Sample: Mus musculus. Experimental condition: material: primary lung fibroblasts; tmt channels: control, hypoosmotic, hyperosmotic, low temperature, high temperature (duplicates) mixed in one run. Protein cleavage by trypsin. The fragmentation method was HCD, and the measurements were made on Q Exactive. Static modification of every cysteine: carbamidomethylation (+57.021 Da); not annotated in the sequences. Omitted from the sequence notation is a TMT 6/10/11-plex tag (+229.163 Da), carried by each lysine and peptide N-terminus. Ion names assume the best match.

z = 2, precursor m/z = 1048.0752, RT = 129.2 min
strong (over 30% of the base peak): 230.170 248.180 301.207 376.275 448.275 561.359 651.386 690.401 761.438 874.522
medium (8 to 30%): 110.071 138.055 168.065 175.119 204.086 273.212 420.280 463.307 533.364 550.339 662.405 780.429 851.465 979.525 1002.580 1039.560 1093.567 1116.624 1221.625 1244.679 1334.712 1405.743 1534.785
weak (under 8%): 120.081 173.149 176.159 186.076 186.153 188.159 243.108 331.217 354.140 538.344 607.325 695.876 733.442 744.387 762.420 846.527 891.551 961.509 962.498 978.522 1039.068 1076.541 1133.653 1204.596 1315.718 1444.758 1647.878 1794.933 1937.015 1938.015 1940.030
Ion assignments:
120.08  immonium F
230.17  tag ion
243.11  int(QN)
273.21  a1
301.21  b1
376.28  y1
420.28  a2
448.28  b2
463.31  y2
533.36  a3
550.34  y3
561.36  b3
651.39  y4
662.41  a4
690.40  b4
733.44  a5
761.44  b5
762.42  y5-H2O
780.43  y5
846.53  a6
851.47  y6
874.52  b6
961.51  y7-H2O
962.50  y7-NH3
979.53  y7
1002.58  b7
1039.07  prec-H2O^2
1039.56  prec-NH3^2
1076.54  y8-NH3
1093.57  y8
1116.62  b8
1204.60  y9-NH3
1221.63  y9
1244.68  b9
1315.72  b10
1334.71  y10
1405.74  y11
1444.76  b11
1534.79  y12
1647.88  y13
1794.93  y14
Plausible peptides:
1. AFLEALQNQAETSSK (almost certain)
Elemental formula: C86[13C]8H153N21[15N]2O30
Precursor mass error: -0.2 ppm
Explained intensity: 81%
Backbone bonds with an ion: 14 of 14
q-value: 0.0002
Source protein: Heat shock protein 75 kDa, mitochondrial (Trap1, Q9CQN1)
Protein positions: 184-198
Measured neutral mass: 2094.136 Da